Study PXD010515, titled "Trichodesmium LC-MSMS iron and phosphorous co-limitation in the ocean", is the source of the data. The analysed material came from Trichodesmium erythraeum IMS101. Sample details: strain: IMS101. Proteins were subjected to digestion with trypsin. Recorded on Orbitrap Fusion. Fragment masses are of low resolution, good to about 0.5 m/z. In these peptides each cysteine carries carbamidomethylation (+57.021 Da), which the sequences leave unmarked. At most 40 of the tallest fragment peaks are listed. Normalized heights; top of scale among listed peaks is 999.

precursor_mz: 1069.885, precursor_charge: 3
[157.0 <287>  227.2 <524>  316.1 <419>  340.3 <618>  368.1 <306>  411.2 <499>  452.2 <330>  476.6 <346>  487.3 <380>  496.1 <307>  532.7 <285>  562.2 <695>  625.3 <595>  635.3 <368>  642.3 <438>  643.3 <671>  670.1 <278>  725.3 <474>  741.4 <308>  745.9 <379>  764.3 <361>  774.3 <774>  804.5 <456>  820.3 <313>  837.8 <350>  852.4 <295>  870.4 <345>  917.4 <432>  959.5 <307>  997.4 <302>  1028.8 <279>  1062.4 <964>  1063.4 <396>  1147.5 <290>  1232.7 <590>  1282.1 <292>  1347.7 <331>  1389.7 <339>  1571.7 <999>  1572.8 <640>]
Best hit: DPIVFAMANPIPEIQPELVAEEVAVMATGR - tentative
Measured neutral mass: 3206.633 Da
Fragment ions:
157.0 → y1-H2O
625.3 → b6-H2O
643.3 → b6
774.3 → b7
804.5 → y8
959.5 → b9
1028.8 → b19-H2O++
1062.4 → y10
1063.4 → y10 iso1
1232.7 → y12
1571.7 → y15
1572.8 → y15 iso1